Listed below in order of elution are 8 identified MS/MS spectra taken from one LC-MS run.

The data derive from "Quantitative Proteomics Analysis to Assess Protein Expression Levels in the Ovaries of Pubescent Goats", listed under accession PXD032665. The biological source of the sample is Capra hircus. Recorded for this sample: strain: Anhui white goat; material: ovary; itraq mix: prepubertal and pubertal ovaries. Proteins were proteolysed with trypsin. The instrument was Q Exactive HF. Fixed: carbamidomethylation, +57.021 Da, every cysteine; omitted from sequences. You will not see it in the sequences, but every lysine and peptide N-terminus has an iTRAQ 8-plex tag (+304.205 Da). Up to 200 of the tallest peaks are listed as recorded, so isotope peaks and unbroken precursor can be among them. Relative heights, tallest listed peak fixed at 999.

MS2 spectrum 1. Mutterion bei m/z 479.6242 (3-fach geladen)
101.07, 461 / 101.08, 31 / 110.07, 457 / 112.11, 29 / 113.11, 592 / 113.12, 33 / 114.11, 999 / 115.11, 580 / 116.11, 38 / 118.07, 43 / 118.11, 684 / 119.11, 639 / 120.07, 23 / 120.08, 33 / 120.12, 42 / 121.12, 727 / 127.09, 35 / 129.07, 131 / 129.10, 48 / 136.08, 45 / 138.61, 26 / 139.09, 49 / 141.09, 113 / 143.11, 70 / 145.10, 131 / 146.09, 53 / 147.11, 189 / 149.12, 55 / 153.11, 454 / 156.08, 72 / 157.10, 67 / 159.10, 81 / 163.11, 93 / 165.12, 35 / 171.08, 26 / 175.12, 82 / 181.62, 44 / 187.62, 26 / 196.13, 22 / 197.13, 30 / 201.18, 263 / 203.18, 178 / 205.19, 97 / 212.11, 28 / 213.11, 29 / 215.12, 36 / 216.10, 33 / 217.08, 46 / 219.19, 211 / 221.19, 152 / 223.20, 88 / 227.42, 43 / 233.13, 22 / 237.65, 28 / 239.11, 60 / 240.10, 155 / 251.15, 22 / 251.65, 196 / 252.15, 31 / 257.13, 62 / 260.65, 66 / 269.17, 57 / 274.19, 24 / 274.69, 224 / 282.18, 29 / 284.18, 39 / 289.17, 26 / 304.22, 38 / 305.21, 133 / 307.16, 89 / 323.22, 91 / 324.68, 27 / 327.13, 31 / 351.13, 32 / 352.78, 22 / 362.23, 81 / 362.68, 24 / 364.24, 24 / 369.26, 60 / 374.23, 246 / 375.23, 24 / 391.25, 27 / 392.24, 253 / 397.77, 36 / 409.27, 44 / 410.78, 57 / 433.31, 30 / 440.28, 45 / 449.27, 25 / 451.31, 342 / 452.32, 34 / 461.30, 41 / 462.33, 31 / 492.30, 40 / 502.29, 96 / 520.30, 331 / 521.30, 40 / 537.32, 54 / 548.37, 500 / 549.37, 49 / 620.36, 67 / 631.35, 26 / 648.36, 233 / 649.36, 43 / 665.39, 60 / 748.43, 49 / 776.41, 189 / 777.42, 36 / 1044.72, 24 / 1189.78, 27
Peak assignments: 451.31 y1 +K, 548.37 y2 +P, 274.69 y2^2+, 392.24 b1 +S, 520.30 b2 +Q, 648.36 b3 +Q, 776.41 b4 +Q, 433.31 y1-18, 502.29 b2-18, 364.24 a1, 492.30 a2, 620.36 a3, 101.07 imm. Q, 305.21 whole tag, 113.11 tag reporter, 113.12 tag reporter, 114.11 tag reporter, 115.11 tag reporter, 116.11 tag reporter, 118.11 tag reporter, 119.11 tag reporter, 120.12 tag reporter, 121.12 tag reporter, 452.32 y1 isotope, 549.37 y2 isotope, 777.42 b4 isotope
Match: SQQQLPK
Assignment confidence: confident
Other contenders: none

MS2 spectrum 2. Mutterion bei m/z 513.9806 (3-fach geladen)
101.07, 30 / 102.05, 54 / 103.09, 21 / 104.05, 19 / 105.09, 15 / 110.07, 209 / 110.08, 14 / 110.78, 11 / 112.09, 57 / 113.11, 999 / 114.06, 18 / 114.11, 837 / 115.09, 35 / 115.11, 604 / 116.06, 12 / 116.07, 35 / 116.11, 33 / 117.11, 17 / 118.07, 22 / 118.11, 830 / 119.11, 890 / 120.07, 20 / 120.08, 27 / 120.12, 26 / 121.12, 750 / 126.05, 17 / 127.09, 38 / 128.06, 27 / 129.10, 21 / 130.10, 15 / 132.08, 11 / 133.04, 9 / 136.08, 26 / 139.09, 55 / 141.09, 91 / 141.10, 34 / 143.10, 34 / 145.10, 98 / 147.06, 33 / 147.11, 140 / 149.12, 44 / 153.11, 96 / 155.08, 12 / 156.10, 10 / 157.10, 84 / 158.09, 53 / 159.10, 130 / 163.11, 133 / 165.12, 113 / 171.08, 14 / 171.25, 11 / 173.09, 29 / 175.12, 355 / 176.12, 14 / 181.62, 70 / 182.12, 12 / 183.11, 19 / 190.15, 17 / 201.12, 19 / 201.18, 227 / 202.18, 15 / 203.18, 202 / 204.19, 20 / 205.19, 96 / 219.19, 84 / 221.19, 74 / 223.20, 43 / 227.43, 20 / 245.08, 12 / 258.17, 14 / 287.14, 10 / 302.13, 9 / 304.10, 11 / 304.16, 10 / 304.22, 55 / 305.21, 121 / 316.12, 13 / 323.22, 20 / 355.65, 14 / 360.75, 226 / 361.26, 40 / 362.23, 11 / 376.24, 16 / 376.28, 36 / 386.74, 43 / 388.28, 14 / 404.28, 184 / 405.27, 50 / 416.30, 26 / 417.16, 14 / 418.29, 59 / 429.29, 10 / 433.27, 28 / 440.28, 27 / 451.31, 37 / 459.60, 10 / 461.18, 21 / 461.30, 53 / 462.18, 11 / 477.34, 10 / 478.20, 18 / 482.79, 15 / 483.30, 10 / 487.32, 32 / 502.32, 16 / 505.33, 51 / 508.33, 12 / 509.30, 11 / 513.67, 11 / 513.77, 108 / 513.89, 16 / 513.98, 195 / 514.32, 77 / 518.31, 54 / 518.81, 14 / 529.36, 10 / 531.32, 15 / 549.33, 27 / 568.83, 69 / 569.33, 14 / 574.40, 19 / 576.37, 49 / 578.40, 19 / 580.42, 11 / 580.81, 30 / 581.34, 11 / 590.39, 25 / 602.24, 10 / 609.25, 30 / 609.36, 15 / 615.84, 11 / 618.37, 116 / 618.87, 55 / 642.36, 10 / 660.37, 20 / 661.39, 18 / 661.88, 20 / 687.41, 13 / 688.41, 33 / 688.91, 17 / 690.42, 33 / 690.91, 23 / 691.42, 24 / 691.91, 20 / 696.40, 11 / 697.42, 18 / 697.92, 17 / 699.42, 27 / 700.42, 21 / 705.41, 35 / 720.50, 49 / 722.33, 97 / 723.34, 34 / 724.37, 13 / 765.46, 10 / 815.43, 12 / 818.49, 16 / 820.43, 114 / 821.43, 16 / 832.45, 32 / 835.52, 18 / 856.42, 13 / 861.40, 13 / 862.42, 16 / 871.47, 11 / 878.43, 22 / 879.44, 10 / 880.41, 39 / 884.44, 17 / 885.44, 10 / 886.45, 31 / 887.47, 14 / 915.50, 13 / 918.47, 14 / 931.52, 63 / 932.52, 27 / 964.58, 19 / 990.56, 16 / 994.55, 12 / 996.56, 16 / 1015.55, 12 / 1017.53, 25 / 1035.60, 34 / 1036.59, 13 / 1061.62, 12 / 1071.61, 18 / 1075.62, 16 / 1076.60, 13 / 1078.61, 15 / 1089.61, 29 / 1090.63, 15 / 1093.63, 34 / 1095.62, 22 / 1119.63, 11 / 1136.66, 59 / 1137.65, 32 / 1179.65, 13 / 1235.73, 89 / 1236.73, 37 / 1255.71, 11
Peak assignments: 175.12 y1 +R, 720.50 y3 +LK, 360.75 y3^2+, 835.52 y4 +D, 964.58 y5 +E, 482.79 y5^2+, 1035.60 y6 +A, 518.31 y6^2+, 1136.66 y7 +T, 568.83 y7^2+, 404.28 b1 +V, 505.33 b2 +T, 576.37 b3 +A, 705.41 b4 +E, 820.43 b5 +D, 158.09 y1-17, 590.39 y2-17, 509.30 y6-18^2+, 1119.63 y7-17, 487.32 b2-18, 687.41 b4-18, 915.50 b6-18, 376.28 a1, 477.34 a2, 513.98 p^3+, 302.13 internal-TAE, 316.12 internal-AED, 417.16 internal-TAED, 102.05 imm. E, 112.09 imm. R-17, 113.11 tag reporter, 114.11 tag reporter, 115.11 tag reporter, 116.11 tag reporter, 117.11 tag reporter, 118.11 tag reporter, 119.11 tag reporter, 120.12 tag reporter, 121.12 tag reporter, 176.12 y1 isotope, 361.26 y3^2+ isotope, 483.30 y5^2+ isotope, 514.32 p^3+ isotope, 518.81 y6^2+ isotope, 569.33 y7^2+ isotope, 821.43 b5 isotope, 1137.65 y7 isotope
Match: VTAEDLKR
Assignment confidence: confident
Other contenders: none

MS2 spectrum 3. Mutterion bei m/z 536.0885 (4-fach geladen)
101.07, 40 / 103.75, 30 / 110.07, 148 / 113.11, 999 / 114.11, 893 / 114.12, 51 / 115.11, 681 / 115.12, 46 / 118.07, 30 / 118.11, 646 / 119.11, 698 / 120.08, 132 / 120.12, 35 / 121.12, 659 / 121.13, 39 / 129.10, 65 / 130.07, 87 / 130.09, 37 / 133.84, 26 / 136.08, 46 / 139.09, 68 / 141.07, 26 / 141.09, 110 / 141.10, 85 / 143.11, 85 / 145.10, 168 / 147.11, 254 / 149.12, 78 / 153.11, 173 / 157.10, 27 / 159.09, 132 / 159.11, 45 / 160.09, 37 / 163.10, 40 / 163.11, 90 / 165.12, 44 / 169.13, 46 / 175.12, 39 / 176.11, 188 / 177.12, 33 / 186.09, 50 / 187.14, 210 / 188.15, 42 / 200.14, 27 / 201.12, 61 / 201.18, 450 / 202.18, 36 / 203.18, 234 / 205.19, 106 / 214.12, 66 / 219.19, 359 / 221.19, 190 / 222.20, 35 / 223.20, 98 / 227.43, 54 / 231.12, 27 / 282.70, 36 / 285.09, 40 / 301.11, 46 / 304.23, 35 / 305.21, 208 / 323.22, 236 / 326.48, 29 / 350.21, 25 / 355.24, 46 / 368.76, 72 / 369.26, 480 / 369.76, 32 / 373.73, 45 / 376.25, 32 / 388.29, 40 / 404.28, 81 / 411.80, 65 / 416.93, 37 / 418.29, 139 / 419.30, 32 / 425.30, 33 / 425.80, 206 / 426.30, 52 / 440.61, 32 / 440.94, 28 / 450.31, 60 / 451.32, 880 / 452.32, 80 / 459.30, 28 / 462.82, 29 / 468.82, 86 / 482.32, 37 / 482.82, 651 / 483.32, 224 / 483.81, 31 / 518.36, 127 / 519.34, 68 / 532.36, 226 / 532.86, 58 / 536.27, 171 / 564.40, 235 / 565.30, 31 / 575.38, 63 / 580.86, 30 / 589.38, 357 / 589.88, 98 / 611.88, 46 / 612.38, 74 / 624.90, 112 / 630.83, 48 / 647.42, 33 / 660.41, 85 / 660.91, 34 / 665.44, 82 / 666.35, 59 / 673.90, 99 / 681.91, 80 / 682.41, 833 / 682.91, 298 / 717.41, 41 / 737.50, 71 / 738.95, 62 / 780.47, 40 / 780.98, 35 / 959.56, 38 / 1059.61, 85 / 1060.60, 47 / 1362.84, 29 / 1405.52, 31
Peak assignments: 451.32 y1 +K, 564.40 y2 +I, 282.70 y2^2+, 665.44 y3 +T, 737.50 b1 +K, 369.26 b1^2+, 425.80 b2^2+ +L, 482.82 b3^2+ +N, 532.36 b4^2+ +V, 589.38 b5^2+ +N, 624.90 b6^2+ +A, 682.41 b7^2+ +D, 738.95 b8^2+ +L, 673.90 b7-17^2+, 780.47 b9-18^2+, 301.11 internal-NAD, 305.21 whole tag, 113.11 tag reporter, 114.11 tag reporter, 114.12 tag reporter, 115.11 tag reporter, 115.12 tag reporter, 118.11 tag reporter, 119.11 tag reporter, 120.12 tag reporter, 121.12 tag reporter, 369.76 b1^2+ isotope, 426.30 b2^2+ isotope, 452.32 y1 isotope, 532.86 b4^2+ isotope, 589.88 b5^2+ isotope, 682.91 b7^2+ isotope
Match: KLNVNADLTIK
Assignment confidence: confident
Other contenders: none

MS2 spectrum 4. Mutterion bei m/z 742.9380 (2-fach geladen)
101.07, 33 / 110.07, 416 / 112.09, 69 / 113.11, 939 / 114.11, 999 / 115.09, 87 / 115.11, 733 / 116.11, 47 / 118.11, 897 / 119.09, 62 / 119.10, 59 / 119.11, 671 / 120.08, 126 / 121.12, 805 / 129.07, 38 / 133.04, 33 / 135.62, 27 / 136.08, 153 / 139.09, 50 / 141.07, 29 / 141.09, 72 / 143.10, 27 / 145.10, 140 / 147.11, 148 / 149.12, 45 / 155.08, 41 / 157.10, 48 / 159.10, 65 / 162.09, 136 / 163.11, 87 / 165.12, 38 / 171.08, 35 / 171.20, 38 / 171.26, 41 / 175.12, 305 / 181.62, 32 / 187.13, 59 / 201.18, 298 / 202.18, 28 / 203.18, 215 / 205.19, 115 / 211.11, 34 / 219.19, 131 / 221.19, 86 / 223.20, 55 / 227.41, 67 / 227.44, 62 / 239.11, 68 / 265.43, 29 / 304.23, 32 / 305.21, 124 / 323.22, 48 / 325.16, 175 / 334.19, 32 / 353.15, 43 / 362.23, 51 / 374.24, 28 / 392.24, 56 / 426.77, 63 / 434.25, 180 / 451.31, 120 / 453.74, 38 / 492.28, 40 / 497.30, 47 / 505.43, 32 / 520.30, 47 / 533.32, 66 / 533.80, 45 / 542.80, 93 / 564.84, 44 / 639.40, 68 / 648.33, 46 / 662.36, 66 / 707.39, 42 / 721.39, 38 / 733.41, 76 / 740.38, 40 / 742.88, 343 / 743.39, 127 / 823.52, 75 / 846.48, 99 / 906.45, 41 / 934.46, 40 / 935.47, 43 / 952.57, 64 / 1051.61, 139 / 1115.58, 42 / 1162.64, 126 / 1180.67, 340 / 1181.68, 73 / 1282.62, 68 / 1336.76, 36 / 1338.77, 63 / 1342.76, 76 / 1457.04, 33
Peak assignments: 175.12 y1 +R, 639.40 y5, 823.52 y7 +AI, 952.57 y8 +E, 1051.61 y9 +V, 434.25 b1 +E, 533.32 b2 +V, 662.36 b3 +E, 733.41 b4 +A, 846.48 b5 +I, 492.28 b6^2+ +H, 542.80 b7^2+ +T, 533.80 b7-18^2+, 110.07 imm. H, 112.09 imm. R-17, 305.21 whole tag, 113.11 tag reporter, 114.11 tag reporter, 115.11 tag reporter, 116.11 tag reporter, 118.11 tag reporter, 119.10 tag reporter, 119.11 tag reporter, 121.12 tag reporter
Match: EVEAIHTILR
Assignment confidence: confident
Other contenders: none

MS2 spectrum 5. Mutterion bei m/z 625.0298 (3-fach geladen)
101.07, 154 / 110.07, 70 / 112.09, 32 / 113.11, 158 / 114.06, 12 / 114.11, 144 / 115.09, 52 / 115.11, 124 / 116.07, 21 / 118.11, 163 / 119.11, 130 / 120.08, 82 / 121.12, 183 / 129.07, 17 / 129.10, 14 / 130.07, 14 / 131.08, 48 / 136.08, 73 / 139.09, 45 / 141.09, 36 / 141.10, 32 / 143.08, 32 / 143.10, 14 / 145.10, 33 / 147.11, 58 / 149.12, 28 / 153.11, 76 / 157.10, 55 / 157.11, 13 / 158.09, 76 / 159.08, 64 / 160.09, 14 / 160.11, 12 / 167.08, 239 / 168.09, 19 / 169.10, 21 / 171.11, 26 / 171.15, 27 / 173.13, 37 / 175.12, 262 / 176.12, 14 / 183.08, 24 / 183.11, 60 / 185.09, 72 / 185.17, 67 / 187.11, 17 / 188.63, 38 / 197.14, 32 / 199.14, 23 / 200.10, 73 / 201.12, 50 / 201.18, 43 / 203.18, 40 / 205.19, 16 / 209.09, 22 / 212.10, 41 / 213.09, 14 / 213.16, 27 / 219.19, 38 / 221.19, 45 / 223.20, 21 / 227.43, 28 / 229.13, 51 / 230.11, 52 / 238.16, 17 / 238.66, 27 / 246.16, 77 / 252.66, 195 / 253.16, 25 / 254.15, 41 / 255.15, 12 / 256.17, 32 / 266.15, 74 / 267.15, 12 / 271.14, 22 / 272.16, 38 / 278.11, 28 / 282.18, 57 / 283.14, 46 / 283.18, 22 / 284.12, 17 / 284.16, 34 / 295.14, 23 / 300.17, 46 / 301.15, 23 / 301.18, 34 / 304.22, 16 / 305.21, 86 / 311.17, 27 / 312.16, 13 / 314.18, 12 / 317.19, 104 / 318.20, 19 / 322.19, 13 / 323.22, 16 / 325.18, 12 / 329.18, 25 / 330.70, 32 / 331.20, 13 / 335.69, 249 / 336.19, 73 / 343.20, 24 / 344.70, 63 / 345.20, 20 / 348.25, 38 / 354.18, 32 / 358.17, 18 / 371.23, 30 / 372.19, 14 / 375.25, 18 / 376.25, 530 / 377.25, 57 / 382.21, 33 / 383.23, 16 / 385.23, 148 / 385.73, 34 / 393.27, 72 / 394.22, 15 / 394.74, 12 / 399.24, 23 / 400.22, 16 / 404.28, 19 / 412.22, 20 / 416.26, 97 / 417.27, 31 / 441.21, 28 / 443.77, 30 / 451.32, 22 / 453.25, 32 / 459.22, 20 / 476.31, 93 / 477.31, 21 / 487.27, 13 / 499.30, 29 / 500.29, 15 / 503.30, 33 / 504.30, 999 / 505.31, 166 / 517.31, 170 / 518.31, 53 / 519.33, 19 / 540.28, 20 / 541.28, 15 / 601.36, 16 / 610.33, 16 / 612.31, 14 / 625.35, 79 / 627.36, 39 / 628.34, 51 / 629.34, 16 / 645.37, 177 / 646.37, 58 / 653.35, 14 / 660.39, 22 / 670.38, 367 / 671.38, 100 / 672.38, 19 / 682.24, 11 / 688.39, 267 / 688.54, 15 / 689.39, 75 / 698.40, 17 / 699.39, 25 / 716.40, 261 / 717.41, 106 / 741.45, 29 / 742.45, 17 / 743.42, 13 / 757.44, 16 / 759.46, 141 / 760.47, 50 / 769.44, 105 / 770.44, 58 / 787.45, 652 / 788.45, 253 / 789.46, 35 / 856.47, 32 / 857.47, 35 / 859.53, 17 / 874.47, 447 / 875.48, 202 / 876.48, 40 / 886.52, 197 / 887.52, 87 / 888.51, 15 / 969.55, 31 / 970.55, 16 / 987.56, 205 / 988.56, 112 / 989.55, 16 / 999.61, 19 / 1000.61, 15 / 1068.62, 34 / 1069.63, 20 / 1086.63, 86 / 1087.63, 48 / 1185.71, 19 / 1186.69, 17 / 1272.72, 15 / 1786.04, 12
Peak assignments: 175.12 y1 +R, 246.16 y2 +A, 317.19 y3 +A, 416.26 y4 +V, 517.31 y5 +T, 645.37 y6 +Q, 716.40 y7 +A, 394.22 y8^2+ +A, 874.47 y9 +S, 987.56 y10 +L, 1185.71 y12 +VV, 1272.72 y13 +S, 376.25 b1 +A, 504.30 b2 +Q, 601.36 b3 +P, 688.39 b4 +S, 787.45 b5 +V, 886.52 b6 +V, 999.61 b7 +L, 1086.63 b8 +S, 158.09 y1-17, 229.13 y2-17, 300.17 y3-17, 399.24 y4-17, 499.30 y5-18, 627.36 y6-18, 628.34 y6-17, 314.18 y6-18^2+, 698.40 y7-18, 699.39 y7-17, 856.47 y9-18, 969.55 y10-18, 487.27 b2-17, 670.38 b4-18, 769.44 b5-18, 1068.62 b8-18, 348.25 a1, 476.31 a2, 660.39 a4, 759.46 a5, 115.09 internal-AA-28, 131.08 internal-SA-28, 143.08 internal-AA, 157.10 internal-PS-28, 159.08 internal-SA, 167.08 internal-PS-18, 169.10 internal-SV-18, 171.11 internal-VA, 171.15 internal-VV-28, 173.13 internal-LS-28, 183.11 internal-LS-18, 185.09 internal-PS, 185.17 internal-VL-28, 187.11 internal-SV, 199.14 internal-VV, 200.10 internal-AQ, 201.12 internal-LS, 212.10 internal-QT-18, 213.16 internal-VL, 230.11 internal-QT, 254.15 internal-LSA-18, 266.15 internal-PSV-18, 271.14 internal-AAQ, 272.16 internal-LSA, 283.14 internal-AQT-18, 284.16 internal-PSV, 301.15 internal-AQT, 343.20 internal-LSAA, 358.17 internal-SAAQ, 371.23 internal-VLSA, 372.19 internal-AAQT, 400.22 internal-AQTV, 412.22 internal-QPSV, 101.07 imm. Q, 112.09 imm. R-17, 305.21 whole tag, 113.11 tag reporter, 114.11 tag reporter, 115.11 tag reporter, 118.11 tag reporter, 119.11 tag reporter, 121.12 tag reporter, 168.09 internal-PS-18 isotope, 176.12 y1 isotope, 267.15 internal-PSV-18 isotope, 318.20 y3 isotope, 377.25 b1 isotope, 417.27 y4 isotope, 505.31 b2 isotope, 518.31 y5 isotope, 646.37 y6 isotope, 671.38 b4-18 isotope, 672.38 b4-18 2nd isotope, 689.39 b4 isotope, 717.41 y7 isotope, 760.47 a5 isotope, 770.44 b5-18 isotope, 788.45 b5 isotope, 789.46 b5 2nd isotope, 857.47 y9-18 isotope, 875.48 y9 isotope, 876.48 y9 2nd isotope, 887.52 b6 isotope, 970.55 y10-18 isotope, 988.56 y10 isotope, 1000.61 b7 isotope, 1069.63 b8-18 isotope, 1087.63 b8 isotope
Match: AQPSVVLSAAQTVAAR
Assignment confidence: confident
Other contenders: none

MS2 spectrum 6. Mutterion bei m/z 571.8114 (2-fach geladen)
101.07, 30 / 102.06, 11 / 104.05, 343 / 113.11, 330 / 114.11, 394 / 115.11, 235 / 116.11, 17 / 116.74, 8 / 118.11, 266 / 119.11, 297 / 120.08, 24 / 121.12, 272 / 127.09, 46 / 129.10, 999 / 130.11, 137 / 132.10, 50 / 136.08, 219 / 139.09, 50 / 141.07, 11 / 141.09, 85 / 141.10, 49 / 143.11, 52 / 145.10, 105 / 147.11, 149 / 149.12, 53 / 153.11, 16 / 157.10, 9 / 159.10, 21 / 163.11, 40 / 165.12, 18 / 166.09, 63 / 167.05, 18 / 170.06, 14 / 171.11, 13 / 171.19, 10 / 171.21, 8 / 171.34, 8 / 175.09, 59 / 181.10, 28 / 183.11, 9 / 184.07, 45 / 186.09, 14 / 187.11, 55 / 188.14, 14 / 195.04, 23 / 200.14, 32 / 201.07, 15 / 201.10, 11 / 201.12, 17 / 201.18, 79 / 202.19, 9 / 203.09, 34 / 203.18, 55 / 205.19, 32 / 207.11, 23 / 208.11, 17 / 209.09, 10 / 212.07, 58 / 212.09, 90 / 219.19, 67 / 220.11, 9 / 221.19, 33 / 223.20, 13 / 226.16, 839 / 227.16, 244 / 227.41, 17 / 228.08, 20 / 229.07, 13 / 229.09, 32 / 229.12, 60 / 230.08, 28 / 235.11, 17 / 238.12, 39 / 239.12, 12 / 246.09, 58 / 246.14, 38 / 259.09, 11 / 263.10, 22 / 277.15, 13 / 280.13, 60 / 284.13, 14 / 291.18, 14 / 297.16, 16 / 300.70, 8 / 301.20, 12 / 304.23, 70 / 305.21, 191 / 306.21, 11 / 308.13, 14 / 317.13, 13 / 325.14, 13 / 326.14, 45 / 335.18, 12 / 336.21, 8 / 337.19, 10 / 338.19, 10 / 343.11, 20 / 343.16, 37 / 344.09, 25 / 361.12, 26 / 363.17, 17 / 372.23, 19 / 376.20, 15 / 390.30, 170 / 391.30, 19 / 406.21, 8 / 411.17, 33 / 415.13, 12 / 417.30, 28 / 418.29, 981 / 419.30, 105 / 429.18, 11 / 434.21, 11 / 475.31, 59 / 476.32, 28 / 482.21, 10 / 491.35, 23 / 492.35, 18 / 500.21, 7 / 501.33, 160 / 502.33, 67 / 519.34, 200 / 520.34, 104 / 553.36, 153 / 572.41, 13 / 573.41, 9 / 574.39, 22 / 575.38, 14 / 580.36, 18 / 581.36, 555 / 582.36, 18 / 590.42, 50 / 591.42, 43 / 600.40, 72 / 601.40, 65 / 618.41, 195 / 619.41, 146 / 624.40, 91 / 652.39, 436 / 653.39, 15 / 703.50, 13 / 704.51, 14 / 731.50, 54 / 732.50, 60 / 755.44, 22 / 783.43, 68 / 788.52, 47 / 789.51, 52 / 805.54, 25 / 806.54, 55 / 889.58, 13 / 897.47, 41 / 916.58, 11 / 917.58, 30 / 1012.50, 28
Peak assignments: 132.10 y1 +I, 246.14 y2 +N, 418.29 b1 +L, 581.36 b2 +Y, 652.39 b3 +A, 783.43 b4 +M, 897.47 b5 +N, 229.12 y2-17, 343.16 y3-17, 390.30 a1, 553.36 a2, 624.40 a3, 755.44 a4, 104.05 imm. M, 136.08 imm. Y, 305.21 whole tag, 113.11 tag reporter, 114.11 tag reporter, 115.11 tag reporter, 116.11 tag reporter, 118.11 tag reporter, 119.11 tag reporter, 121.12 tag reporter, 306.21 whole tag isotope, 391.30 a1 isotope, 419.30 b1 isotope, 582.36 b2 isotope
Match: LYAMNNI
Assignment confidence: fairly confident
Other contenders: none

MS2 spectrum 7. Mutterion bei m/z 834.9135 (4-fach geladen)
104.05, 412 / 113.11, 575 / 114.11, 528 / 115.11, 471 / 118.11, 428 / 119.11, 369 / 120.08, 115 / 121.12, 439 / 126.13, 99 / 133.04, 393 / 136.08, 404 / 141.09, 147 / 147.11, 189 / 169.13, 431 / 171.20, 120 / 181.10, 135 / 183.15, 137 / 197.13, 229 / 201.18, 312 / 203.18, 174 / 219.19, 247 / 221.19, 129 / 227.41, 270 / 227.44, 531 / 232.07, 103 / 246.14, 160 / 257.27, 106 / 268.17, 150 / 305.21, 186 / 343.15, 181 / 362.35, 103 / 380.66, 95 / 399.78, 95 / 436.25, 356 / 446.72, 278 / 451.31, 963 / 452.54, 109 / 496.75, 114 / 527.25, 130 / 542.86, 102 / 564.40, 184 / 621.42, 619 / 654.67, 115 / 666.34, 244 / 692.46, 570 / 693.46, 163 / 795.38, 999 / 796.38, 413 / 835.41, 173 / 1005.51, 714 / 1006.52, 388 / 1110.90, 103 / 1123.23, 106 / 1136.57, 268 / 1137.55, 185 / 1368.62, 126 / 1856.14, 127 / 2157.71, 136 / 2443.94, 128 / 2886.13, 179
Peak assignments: 451.31 y1 +K, 564.40 y2 +I, 621.42 y3 +G, 692.46 y4 +A, 436.25 b1 +M, 666.34 b3 +TE, 795.38 b4 +E, 1005.51 b6 +PL, 1136.57 b7 +M, 169.13 internal-PV-28, 197.13 internal-PV, 232.07 internal-CA, 268.17 internal-PVA, 104.05 imm. M, 133.04 imm. C(cam), 136.08 imm. Y, 305.21 whole tag, 113.11 tag reporter, 114.11 tag reporter, 115.11 tag reporter, 118.11 tag reporter, 119.11 tag reporter, 121.12 tag reporter, 693.46 y4 isotope, 796.38 b4 isotope, 1006.52 b6 isotope
Match: MTEEPLMCAYCVTEPVAGSDVAGIK
Assignment confidence: fairly confident
Other contenders: none

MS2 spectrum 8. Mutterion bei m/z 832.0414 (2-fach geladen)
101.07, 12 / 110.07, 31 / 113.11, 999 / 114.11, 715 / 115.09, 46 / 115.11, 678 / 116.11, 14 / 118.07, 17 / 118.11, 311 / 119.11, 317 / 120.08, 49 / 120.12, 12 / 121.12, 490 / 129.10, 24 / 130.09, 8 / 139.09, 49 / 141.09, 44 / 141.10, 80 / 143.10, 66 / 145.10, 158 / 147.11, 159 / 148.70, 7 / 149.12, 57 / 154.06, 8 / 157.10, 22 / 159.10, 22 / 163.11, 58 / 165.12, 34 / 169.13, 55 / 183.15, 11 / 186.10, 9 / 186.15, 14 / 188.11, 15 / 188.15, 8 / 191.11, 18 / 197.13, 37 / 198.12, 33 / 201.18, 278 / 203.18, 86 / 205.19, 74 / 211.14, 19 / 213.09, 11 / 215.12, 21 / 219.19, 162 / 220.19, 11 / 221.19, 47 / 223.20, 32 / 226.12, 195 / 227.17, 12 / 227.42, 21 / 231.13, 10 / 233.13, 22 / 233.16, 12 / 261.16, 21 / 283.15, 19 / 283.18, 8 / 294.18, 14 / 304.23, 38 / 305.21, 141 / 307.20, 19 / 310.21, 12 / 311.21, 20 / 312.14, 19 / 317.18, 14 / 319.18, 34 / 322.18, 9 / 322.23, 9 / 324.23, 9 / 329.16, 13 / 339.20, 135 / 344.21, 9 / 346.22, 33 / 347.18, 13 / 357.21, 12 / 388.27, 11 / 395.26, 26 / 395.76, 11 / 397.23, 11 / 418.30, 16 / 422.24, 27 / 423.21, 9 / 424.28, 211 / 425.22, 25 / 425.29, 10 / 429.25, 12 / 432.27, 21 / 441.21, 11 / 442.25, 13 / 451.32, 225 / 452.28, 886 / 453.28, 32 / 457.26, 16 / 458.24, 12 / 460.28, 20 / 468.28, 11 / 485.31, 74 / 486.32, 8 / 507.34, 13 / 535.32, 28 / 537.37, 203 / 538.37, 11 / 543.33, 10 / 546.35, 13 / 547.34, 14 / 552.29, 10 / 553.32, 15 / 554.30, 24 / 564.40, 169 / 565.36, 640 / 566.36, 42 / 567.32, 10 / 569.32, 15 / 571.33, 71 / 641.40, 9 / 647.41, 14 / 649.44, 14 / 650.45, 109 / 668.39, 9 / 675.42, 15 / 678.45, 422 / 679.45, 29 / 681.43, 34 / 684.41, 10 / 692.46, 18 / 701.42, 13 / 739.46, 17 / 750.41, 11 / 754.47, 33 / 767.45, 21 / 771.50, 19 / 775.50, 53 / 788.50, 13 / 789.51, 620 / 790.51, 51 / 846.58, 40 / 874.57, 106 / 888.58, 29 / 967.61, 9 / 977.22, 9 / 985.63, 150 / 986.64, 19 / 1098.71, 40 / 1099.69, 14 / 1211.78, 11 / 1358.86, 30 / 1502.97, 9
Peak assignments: 451.32 y1 +K, 564.40 y2 +L, 692.46 y3 +Q, 789.51 y4 +P, 395.26 y4^2+, 888.58 y5 +V, 985.63 y6 +P, 1098.71 y7 +L, 1211.78 y8 +L, 452.28 b1 +F, 565.36 b2 +L, 678.45 b3 +L, 775.50 b4 +P, 874.57 b5 +V, 1099.69 b7 +PQ, 675.42 y3-17, 771.50 y4-18, 424.28 a1, 537.37 a2, 650.45 a3, 846.58 a5, 169.13 internal-PV-28, 183.15 internal-LP-28, 197.13 internal-PV, 198.12 internal-PQ-28, 211.14 internal-LP, 226.12 internal-PQ, 227.17 internal-LL, 324.23 internal-LLP, 339.20 internal-PQL, 422.24 internal-PVPQ, 535.32 internal-PVPQL, 101.07 imm. Q, 305.21 whole tag, 113.11 tag reporter, 114.11 tag reporter, 115.11 tag reporter, 116.11 tag reporter, 118.11 tag reporter, 119.11 tag reporter, 120.12 tag reporter, 121.12 tag reporter, 395.76 y4^2+ isotope, 425.29 a1 isotope, 453.28 b1 isotope, 538.37 a2 isotope, 566.36 b2 isotope, 679.45 b3 isotope, 790.51 y4 isotope, 986.64 y6 isotope
Match: FLLPVPQLK
Assignment confidence: confident
Other contenders: none